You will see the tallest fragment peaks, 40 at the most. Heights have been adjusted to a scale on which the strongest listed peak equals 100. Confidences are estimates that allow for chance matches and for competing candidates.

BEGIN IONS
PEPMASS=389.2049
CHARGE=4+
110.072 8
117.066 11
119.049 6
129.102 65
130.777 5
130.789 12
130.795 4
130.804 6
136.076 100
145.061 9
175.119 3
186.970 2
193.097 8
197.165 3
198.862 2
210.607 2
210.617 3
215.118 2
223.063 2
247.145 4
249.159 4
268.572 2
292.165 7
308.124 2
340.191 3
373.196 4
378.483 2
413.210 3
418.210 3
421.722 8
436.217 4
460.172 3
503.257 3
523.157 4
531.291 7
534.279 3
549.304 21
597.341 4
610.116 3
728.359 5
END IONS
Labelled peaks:
- 110.072: immonium H
- 117.066: a2
- 136.076: immonium Y
- 145.061: b2
- 292.165: internal YK
- 308.124: b3
- 373.196: y6²⁺
- 413.210: y7-NH3²⁺
- 418.210: b4-H2O
- 421.722: y7²⁺
- 436.217: b4
- 503.257: y8²⁺
- 531.291: b5-H2O
- 534.279: y4-NH3
- 549.304: b5
- 728.359: y6-NH3
Possible identities:
#1 SGYKIYPGHGRRY (prob. 0.99)
Chemical formula: C71H104N22O18
Calculated monoisotopic mass: 1552.7899 Da
Error: +0.4 ppm
Backbone bonds with an ion: 6 of 12
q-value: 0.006
Protein: Large ribosomal subunit protein eL24 (RPL24, P83731)
Protein's organism: Homo sapiens
Order not shown by the fragments: S1-G2, G8-Y13

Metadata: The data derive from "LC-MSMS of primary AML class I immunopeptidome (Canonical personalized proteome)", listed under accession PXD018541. The analysed material came from Homo sapiens. Experimental condition: material: leukemic blasts; clinical group: acute myeloid leukemia; extract: MHC class I peptides. Protease: none. Acquisition instrument: Q Exactive HF.